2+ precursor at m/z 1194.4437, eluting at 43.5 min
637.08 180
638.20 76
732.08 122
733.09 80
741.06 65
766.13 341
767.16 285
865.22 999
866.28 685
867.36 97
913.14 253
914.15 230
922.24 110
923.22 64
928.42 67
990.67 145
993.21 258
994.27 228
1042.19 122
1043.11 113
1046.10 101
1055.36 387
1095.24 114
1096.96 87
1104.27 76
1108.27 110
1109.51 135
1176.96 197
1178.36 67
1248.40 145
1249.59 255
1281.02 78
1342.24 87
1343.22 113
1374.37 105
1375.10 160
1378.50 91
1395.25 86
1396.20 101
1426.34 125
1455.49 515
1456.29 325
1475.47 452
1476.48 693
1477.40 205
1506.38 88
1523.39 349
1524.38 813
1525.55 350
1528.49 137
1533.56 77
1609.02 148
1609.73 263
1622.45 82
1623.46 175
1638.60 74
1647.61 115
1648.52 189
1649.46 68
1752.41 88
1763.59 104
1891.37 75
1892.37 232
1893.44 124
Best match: [TMT6plex]-DYEEVGADS[Phospho]AEGDDEGEEY
Posterior probability: 99%
Other contenders: n/a
Elemental formula: C92[13C]4H136N20[15N]O48P | Calculated mass: 2386.8689 Da | Bond coverage: 10 of 18 | Protein's organism: Mus musculus | Stretches of unproven order: D1-E3, S9-A10, G12-D13, D14-E15, G16-Y19
Assignments:
637.08 180 b3
638.20 76 b3 13C
732.08 122 none
733.09 80 none
741.06 65 y6
766.13 341 b4
767.16 285 none
865.22 999 b5
866.28 685 b5 13C
867.36 97 none
913.14 253 y8
914.15 230 none
922.24 110 b6
923.22 64 b6 13C
928.42 67 none
990.67 145 none
993.21 258 b7
994.27 228 none
1042.19 122 y9
1043.11 113 none
1046.10 101 none
1055.36 387 none
1095.24 114 y10-H2O
1096.96 87 none
1104.27 76 none
1108.27 110 b8
1109.51 135 none
1176.96 197 none
1178.36 67 none
1248.40 145 b10-H3PO4
1249.59 255 none
1281.02 78 none
1342.24 87 none
1343.22 113 none
1374.37 105 none
1375.10 160 none
1378.50 91 none
1395.25 86 y12
1396.20 101 none
1426.34 125 none
1455.49 515 none
1456.29 325 none
1475.47 452 b11
1476.48 693 none
1477.40 205 none
1506.38 88 none
1523.39 349 y14
1524.38 813 y15-H3PO4
1525.55 350 y15-H3PO4 13C
1528.49 137 none
1533.56 77 none
1609.02 148 none
1609.73 263 none
1622.45 82 y15
1623.46 175 none
1638.60 74 none
1647.61 115 b13
1648.52 189 none
1649.46 68 none
1752.41 88 none
1763.59 104 none
1891.37 75 b15
1892.37 232 none
1893.44 124 none

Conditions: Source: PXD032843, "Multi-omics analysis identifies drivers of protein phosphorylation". This one is from Mus musculus. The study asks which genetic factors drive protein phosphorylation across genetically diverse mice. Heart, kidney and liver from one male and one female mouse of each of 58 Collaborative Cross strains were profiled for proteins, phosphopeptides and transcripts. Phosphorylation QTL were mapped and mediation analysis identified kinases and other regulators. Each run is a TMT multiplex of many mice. The sample: strain: Collaborative Cross strains (mixed in multiplex); material: liver; treatment: fasted 6 hours; extract: Fe-NTA phosphopeptide enrichment; multiplexed samples: male and female mice of 58 Collaborative Cross strains plus pooled reference. The proteins had been digested by trypsin. The peptide ions were fragmented by CID. The fragment scans are low resolution (about ±0.5 m/z).